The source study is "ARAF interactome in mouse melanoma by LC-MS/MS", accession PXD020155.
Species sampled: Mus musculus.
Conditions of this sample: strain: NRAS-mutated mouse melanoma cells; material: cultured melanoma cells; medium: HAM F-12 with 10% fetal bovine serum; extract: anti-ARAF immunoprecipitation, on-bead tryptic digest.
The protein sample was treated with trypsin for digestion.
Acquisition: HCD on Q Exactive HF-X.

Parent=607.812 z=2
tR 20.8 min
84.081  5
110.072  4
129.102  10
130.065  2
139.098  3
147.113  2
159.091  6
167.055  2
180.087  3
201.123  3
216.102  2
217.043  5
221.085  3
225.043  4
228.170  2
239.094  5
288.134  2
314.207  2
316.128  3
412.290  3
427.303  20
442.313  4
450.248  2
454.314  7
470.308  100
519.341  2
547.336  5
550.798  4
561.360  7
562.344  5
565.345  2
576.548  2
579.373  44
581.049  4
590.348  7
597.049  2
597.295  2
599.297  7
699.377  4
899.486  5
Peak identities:
147.113 → y1 +K
699.377 → y6
899.486 → y8 +SL
450.248 → y8²⁺
316.128 → b2 +WE
129.102 → y1-H2O
288.134 → a2
599.297 → prec-NH3²⁺
84.081 → imm K-NH3
110.072 → imm H
159.091 → imm W
Peptide matches:
  WESLHTGKEK 0.90
Calculated mass: 1213.6091 Da
Intensity explained: 16%
Bond coverage: 3 of 9
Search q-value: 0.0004
Protein: Thyroid hormone receptor-associated protein 3 (Thrap3, Q569Z6)
Neutral mass: 1213.609 Da
Residues the ladder does not order: W1-E2, S3-L4, H5-E9